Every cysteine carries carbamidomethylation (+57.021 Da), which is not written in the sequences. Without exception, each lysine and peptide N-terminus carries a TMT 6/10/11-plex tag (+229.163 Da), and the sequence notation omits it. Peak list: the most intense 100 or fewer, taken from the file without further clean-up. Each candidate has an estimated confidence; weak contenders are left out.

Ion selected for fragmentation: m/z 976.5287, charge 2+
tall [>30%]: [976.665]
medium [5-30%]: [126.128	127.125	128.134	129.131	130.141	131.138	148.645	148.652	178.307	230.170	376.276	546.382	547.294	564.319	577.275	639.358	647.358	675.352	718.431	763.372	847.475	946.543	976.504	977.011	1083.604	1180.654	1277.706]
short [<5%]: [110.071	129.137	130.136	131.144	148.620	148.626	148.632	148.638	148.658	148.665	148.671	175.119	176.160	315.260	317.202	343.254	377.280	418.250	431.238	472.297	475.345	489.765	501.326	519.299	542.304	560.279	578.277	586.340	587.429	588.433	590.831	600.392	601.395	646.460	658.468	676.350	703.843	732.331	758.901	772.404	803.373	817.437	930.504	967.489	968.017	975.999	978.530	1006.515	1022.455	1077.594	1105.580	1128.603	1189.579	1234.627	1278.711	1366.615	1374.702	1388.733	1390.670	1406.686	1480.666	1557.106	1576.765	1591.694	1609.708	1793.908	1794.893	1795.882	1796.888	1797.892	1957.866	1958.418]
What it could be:
#1 STEQPPHVEGDAVK	99%
Chemical formula: C79[13C]8H140N20[15N]2O28 | Calculated mass: 1951.0417 Da | Precursor mass error: +0.6 ppm | Intensity explained: 52% | Precursor neutral mass: 1951.043 Da
Ions assigned: y1 (376.276) | y2 (475.345) | y3 (546.382) | y5 (718.431) | y6 (847.475) | y7 (946.543) | y8 (1083.604) | y8++ (542.304) | y9 (1180.654) | y9++ (590.831) | y10 (1277.706) | y10++ (639.358) | b1 (317.202) | b2 (418.250) | b3 (547.294) | b4 (675.352) | b5 (772.404) | b7 (1006.515) | b8 (1105.580) | b9 (1234.627) | b11 (1406.686) | b11++ (703.843) | y11-NH3 (1388.733) | y12-H2O++ (758.901) | a3 (519.299) | a4 (647.358) | a8 (1077.594) | p-NH3++ (968.017) | int PPHV (431.238) | imm H (110.071) | whole tag (230.170) | reporter (126.128) | reporter (127.125) | reporter (128.134) | reporter (129.131) | reporter (129.137) | reporter (130.136) | reporter (130.141) | reporter (131.138) | reporter (131.144) | y1 iso1 (377.280) | b4 iso1 (676.350) | y10 iso1 (1278.711)

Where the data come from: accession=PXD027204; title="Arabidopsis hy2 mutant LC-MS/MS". Taxonomy: Arabidopsis thaliana. Experimental condition: strain: Col-4; material: seedlings; genotype: wild type; medium: half-strength Murashige and Skoog, 1% sucrose, agar; fraction: 5. Digest: trypsin. Fragmentation: HCD; instrument: Orbitrap Fusion Lumos.